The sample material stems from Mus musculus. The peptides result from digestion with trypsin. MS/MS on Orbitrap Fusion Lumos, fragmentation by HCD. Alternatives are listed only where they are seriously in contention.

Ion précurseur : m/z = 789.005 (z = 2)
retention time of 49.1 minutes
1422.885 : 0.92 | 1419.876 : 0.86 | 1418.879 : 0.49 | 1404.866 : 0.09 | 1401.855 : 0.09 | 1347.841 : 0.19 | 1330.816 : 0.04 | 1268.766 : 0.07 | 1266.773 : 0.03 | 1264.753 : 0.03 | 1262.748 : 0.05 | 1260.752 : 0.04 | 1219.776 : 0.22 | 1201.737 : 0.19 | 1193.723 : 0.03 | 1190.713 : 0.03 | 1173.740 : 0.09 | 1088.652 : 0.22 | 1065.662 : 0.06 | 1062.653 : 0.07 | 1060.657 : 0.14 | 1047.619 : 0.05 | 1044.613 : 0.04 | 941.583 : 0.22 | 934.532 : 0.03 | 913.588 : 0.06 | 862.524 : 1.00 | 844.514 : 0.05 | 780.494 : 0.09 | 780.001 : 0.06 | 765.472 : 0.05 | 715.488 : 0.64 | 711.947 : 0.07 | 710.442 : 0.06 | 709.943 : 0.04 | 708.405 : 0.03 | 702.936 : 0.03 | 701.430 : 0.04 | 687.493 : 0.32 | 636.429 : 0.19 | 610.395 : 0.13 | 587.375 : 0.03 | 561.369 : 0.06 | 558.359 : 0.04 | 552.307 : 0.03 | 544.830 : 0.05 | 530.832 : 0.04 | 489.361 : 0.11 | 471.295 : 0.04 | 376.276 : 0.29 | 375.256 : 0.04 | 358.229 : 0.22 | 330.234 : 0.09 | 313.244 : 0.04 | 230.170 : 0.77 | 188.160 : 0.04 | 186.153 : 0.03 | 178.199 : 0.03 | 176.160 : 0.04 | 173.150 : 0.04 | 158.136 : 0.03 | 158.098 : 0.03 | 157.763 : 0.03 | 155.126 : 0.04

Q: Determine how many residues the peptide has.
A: Residue count: 7.

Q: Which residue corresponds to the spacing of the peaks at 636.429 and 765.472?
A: The residue matching the gap of 129.043 is glutamate (E), residue mass 129.043.

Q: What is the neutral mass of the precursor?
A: That works out to 1575.995 Da: (m/z − 1.00728) × 2.

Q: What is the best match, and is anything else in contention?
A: {"[TMT6plex]-QK[TMT6plex]PEFLK[TMT6plex]": "99%"}

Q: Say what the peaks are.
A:
- 230.170: whole tag
- 330.234: a1
- 358.229: b1
- 376.276: y1
- 471.295: b4++
- 489.361: y2
- 544.830: b5++
- 610.395: y6++
- 636.429: y3
- 687.493: a2
- 715.488: b2
- 765.472: y4
- 780.001: precursor-H2O++
- 780.494: precursor-NH3++
- 844.514: y5-H2O
- 862.524: y5
- 913.588: a4
- 941.583: b4
- 1060.657: a5
- 1088.652: b5
- 1173.740: a6
- 1201.737: b6
- 1219.776: y6

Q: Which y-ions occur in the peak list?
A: y1, y2, y3, y4, y5 and y6.